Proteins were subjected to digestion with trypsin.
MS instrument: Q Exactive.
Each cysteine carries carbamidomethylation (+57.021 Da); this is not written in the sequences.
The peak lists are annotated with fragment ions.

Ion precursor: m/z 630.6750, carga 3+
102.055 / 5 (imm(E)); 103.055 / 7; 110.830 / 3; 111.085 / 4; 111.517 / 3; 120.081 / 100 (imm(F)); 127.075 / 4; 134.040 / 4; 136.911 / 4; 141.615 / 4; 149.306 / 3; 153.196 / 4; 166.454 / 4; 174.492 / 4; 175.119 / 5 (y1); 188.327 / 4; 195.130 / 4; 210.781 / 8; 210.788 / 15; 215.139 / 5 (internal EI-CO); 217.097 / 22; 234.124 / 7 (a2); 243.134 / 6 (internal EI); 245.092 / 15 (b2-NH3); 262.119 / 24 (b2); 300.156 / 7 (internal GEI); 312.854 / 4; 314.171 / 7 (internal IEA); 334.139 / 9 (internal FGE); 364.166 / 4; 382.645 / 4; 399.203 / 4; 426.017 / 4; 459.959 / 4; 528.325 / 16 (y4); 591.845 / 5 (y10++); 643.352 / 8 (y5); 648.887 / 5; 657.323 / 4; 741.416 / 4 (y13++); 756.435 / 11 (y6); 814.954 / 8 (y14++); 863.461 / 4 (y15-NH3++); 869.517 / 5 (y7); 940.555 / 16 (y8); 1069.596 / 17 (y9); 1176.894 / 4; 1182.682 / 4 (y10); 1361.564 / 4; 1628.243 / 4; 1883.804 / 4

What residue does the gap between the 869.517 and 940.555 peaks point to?
The difference is 71.038, which corresponds to alanine (A), residue mass 71.037.

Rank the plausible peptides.
FNFGEIIEAIIDKQPR (99%)